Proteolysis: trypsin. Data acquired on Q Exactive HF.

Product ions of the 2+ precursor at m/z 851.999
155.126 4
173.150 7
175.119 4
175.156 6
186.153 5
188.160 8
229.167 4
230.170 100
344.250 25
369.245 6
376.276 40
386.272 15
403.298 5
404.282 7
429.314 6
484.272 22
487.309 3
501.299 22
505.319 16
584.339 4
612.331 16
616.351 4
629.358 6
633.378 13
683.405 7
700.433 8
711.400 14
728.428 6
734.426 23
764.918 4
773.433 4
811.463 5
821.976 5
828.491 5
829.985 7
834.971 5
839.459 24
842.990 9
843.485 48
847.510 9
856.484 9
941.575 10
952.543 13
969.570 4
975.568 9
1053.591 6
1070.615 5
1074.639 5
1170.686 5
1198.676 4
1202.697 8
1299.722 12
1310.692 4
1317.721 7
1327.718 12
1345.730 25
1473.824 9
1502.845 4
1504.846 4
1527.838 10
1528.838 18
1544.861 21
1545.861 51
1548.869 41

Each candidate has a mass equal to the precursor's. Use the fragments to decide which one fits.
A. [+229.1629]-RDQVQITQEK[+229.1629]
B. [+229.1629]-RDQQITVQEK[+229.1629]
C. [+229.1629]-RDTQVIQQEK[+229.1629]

A.

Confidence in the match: confident
Fragment assignments:
230.17	whole tag
376.28	y1
386.27	b1
484.27	b2-NH3
487.31	y2-H2O
501.30	b2
505.32	y2
612.33	b3-NH3
616.35	y3-NH3
629.36	b3
633.38	y3
700.43	a4
711.40	b4-NH3
728.43	b4
734.43	y4
828.49	a5
839.46	b5-NH3
842.99	p-H2O++
843.49	p-NH3++
847.51	y5
856.48	b5
941.58	a6
952.54	b6-NH3
969.57	b6
975.57	y6
1053.59	b7-NH3
1070.62	b7
1074.64	y7
1170.69	a8
1198.68	b8
1202.70	y8
1299.72	y9-H2O
1310.69	b9-NH3
1317.72	y9
1327.72	b9